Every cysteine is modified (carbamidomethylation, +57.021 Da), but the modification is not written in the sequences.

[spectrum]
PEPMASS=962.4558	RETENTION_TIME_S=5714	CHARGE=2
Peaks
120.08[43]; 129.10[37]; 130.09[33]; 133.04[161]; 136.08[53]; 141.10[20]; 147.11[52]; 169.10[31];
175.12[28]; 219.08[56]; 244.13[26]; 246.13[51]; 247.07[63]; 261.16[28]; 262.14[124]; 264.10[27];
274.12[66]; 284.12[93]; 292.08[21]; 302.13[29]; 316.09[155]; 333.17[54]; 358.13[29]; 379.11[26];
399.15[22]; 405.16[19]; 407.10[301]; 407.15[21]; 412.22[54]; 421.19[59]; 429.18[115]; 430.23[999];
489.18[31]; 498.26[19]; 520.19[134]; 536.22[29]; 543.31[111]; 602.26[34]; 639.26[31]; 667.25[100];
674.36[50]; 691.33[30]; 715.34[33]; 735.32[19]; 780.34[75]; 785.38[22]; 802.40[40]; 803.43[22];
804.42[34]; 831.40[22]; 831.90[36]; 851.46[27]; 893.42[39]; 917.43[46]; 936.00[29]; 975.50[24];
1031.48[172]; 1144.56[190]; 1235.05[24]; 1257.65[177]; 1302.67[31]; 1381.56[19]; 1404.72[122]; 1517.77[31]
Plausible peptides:
1. DMCLFLLNDQMLPADK	99%
Modifications: only the fixed ones
Chemical formula: C83H134N20O26S3
Calculated mass: 1922.8940 Da
Mass error: +1.6 ppm
Share of listed intensity explained: 81%
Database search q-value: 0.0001
Neutral mass: 1922.897 Da
Order not shown by the fragments: D1-M2
Peak identities: 147.11 -> y(1) +K, 262.14 -> y(2) +D, 333.17 -> y(3) +A, 430.23 -> y(4) +P, 543.31 -> y(5) +L, 674.36 -> y(6) +M, 802.40 -> y(7) +Q, 917.43 -> y(8) +D, 1031.48 -> y(9) +N, 1144.56 -> y(10) +L, 1257.65 -> y(11) +L, 1404.72 -> y(12) +F, 247.07 -> b(2) +DM, 407.10 -> b(3) +C, 520.19 -> b(4) +L, 667.25 -> b(5) +F, 780.34 -> b(6) +L, 893.42 -> b(7) +L, 129.10 -> y(1)-18, 130.09 -> y(1)-17, 244.13 -> y(2)-18, 412.22 -> y(4)-18, 785.38 -> y(7)-17, 219.08 -> a(2), 379.11 -> a(3), 639.26 -> a(5), 141.10 -> int. PA-28, 169.10 -> int. PA, 246.13 -> int. CL-28, 261.16 -> int. LF, 274.12 -> int. CL, 284.12 -> int. PAD, 292.08 -> int. MC, 358.13 -> int. NDQ, 405.16 -> int. MCL, 421.19 -> int. CLF, 489.18 -> int. NDQM, 120.08 -> imm. F, 133.04 -> imm. C(cam)

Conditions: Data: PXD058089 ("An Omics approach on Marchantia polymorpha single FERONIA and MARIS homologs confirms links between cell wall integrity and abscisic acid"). The sample comes from Marchantia polymorpha. Sample conditions: run type: fraction series; material: thallus with rhizoids; pooled conditions: Tak-1, Tak-2, Mpfer-1, Mpmri-1; extract: strong cation exchange fractionation; fraction: SCX fraction 5. Cleavage enzyme: trypsin. Data were collected with HCD fragmentation on Q Exactive Plus.